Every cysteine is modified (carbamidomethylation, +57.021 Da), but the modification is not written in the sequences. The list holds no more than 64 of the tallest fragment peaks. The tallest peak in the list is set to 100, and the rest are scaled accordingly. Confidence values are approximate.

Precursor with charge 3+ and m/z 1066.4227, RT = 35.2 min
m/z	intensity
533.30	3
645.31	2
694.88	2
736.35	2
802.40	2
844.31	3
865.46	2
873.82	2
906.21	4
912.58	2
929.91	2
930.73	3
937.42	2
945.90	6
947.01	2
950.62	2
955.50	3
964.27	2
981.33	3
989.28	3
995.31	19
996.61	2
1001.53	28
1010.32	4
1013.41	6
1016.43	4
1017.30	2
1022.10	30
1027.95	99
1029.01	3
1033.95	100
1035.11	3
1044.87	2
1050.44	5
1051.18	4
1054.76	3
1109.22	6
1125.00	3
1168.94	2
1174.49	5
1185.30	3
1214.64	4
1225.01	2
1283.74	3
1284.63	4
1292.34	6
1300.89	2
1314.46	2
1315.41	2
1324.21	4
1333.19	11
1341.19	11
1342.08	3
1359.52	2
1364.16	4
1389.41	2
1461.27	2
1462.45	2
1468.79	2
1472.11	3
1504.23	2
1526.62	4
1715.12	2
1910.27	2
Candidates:
- (-17.03)-QSNASS(+79.97)DVEVEEKETNVS(+79.97)KEDTDQEEK - doubtful, 35%
- (-17.03)-QS(+79.97)NASSDVEVEEKETNVS(+79.97)KEDTDQEEK - doubtful, 25%
- (-17.03)-QSNAS(+79.97)SDVEVEEKETNVS(+79.97)KEDTDQEEK - doubtful, 20%
- (-17.03)-QSNASS(+79.97)DVEVEEKETNVSKEDT(+79.97)DQEEK - doubtful, 5%
From protein: PC4 and SFRS1-interacting protein (Psip1, Q99JF8)
Residues: 101-127
Neutral mass: 3196.246 Da
Annotation (top candidate):
m/z 533.30: y4
m/z 930.73: y15++
m/z 945.90: y16-H3PO4++
m/z 955.50: b17++
m/z 981.33: b9
m/z 995.31: y16++
m/z 1010.32: y17-H3PO4++
m/z 1033.95: p-H3PO4+++
m/z 1050.44: y17-H2O++
m/z 1109.22: y18++
m/z 1333.19: b23++
m/z 1364.16: y22++

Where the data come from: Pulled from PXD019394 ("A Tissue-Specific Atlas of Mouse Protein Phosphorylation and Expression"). The biological material was derived from Mus musculus. Part of a tissue atlas of mouse protein expression and phosphorylation across nine tissues. These runs hold brain protein expression profiled by GeLC-MS, with 12 gel slices, and testis phosphoproteome profiled by SCX fractionation and IMAC enrichment, with 12 fractions each injected twice. Digested with trypsin. For these measurements the instrument was LTQ Orbitrap and fragmentation was done by CID. The fragment scans are low resolution (about ±0.5 m/z).